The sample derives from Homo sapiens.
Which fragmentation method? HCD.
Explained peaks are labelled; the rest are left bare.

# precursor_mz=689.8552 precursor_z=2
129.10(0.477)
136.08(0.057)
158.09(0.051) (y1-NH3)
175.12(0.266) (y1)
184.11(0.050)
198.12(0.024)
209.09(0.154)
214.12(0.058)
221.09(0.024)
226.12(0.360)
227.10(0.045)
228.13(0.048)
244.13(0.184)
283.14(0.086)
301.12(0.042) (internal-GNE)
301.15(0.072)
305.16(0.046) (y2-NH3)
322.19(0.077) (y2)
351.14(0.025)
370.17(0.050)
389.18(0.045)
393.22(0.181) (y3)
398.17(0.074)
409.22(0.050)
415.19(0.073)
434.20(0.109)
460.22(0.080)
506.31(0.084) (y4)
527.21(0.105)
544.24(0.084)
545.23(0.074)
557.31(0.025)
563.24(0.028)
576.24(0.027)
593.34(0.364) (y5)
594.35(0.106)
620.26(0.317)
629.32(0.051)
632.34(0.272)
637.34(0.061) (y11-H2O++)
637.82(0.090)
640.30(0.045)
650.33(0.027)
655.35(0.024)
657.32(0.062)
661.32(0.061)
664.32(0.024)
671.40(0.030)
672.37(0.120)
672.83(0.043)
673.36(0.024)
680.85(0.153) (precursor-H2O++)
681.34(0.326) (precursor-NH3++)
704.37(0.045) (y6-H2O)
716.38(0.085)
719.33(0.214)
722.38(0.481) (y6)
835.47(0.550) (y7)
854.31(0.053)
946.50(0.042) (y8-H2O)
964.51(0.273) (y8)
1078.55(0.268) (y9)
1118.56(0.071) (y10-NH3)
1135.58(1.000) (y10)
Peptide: SRGNELESIAFR
Posterior probability: 0.90
Mods: none
Molecular formula: C58H95N19O20
Intensity explained: 51%
Bonds covered: 10 of 11
Precursor neutral mass: 1377.696 Da
Order not fixed by the main ion series: S1-R2